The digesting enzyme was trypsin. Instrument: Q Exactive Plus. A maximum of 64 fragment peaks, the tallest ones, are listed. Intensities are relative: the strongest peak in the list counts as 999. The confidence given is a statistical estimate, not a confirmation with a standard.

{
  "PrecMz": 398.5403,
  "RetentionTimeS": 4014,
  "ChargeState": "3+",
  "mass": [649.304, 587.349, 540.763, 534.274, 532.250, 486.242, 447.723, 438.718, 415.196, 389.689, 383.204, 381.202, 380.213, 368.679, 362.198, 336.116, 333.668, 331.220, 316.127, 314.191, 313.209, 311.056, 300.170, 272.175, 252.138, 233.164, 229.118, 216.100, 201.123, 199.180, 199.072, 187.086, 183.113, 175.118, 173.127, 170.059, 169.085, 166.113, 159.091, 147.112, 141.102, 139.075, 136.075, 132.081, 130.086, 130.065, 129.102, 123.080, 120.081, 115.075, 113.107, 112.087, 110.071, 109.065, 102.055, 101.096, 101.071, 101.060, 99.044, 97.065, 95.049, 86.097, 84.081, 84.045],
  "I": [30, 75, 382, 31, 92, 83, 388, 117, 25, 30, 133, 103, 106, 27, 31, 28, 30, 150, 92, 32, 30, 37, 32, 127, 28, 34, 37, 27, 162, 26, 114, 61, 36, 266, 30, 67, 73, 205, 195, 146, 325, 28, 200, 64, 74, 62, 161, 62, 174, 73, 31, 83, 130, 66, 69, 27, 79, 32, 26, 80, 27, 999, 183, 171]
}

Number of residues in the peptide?
The peptide is 9 residues long.

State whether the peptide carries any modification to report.
No, there is none to report.

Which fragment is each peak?
- L/I immonium, 86.097
- y7^2+, 447.723
- y8^2+, 540.763
- y1, 175.118
- y2^2+, 166.113
- Y immonium, 136.075
- W immonium, 159.091
- E-18 immonium, 84.045
- int(EV-28), 201.123
- y2, 331.220
- y6^2+, 383.204
- a2, 272.175
- y7-18^2+, 438.718
- y8-17^2+, 532.250
- int(WE), 316.127
- R-17 immonium, 112.087
- y4-17, 486.242
- E immonium, 102.055
- int(EV), 229.118
- b2, 300.170
- y2-17, 314.191
- y5-17, 649.304
- y5^2+, 333.668
- y2-18, 313.209
- y4^2+, 252.138
- int(YGD), 336.116
- int(WEV), 415.196

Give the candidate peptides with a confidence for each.
LWEVYGDRR (0.99)

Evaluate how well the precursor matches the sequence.
Expected m/z 398.5402; deviation +0.1 ppm.